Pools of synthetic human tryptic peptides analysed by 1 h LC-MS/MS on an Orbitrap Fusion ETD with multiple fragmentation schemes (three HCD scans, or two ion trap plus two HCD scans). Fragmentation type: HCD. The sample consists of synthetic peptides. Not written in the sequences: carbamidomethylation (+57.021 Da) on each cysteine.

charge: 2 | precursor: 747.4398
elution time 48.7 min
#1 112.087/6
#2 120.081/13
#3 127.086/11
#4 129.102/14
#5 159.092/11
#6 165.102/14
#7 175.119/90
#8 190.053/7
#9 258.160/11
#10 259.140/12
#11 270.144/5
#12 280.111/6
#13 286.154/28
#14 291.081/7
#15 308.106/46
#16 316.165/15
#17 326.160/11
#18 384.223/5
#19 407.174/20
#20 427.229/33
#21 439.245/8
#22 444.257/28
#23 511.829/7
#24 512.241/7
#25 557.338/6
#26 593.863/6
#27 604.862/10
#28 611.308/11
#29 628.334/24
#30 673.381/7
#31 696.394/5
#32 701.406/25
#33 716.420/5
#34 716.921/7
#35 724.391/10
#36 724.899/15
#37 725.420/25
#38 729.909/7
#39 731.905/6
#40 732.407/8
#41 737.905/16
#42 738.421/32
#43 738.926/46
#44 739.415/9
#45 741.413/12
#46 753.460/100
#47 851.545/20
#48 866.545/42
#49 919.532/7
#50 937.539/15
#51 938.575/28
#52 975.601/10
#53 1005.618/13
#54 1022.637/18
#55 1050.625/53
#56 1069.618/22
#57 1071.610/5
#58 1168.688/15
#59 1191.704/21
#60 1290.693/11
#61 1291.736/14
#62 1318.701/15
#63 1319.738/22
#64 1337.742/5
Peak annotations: 175.119 -> y1 +R, 444.257 -> y4 +PAT, 557.338 -> y5 +I, 753.460 -> y7 +PV, 866.545 -> y8 +L, 1022.637 -> y9 +R, 511.829 -> y9++, 604.862 -> y10++ +W, 286.154 -> b2 +VW, 628.334 -> b4 +WR, 741.413 -> b5 +L, 937.539 -> b7 +PV, 1050.625 -> b8 +I, 259.140 -> y2-NH3, 427.229 -> y4-NH3, 1005.618 -> y9-NH3, 1191.704 -> y10-NH3, 611.308 -> b4-NH3, 724.391 -> b5-NH3, 919.532 -> b7-H2O, 258.160 -> a2, 738.926 -> precursor-NH3++, 270.144 -> int PAT, 112.087 -> immonium R-NH3, 159.092 -> immonium W
Sequence: VWWRLPVIPATR
Estimated confidence: 0.99
Other candidates: none
Chemical formula: C73H112N20O14 | Error: -1.1 ppm | Bonds covered: 7 of 11 | Measured neutral mass: 1492.865 Da